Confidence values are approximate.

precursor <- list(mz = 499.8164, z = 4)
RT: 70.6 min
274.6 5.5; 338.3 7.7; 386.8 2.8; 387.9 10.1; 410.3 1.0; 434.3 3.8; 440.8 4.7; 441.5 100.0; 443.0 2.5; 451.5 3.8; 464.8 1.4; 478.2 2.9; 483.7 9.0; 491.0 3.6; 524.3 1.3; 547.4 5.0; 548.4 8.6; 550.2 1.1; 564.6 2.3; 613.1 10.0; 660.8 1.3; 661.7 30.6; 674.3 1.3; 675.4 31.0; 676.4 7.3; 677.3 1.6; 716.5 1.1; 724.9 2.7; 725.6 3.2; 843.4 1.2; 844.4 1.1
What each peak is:
mz,ion
386.8,b4 2+
434.3,b1
441.5,y6 3+
491.0,y3 2+
547.4,b2
548.4,y2
564.6,y4 2+
613.1,y5 2+
661.7,y6 2+
675.4,b3
676.4,b3 isotope
724.9,b7 2+
Sequences that fit:
1. [TMTpro]-EIQPPFK[TMTpro]PK[TMTpro]	0.99
PTMs: a TMTpro tag on the N-terminus, a TMTpro tag on K7 and a TMTpro tag on K9; Elemental formula: C76[13C]21H157N15[15N]6O22; Cleavages seen: 7 of 8; Species: Mus musculus; Measured neutral mass: 1995.236 Da

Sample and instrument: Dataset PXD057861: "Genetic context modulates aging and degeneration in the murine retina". This sample is of Mus musculus origin. The sample: material: retina; mixed conditions: nine mouse strains at 4, 12 and 18 months, both sexes, plus pooled carrier channel. Cleavage enzyme: trypsin. Instrument: Orbitrap Eclipse (fragmentation by CID). Expect fragment mass errors of up to 0.5 m/z.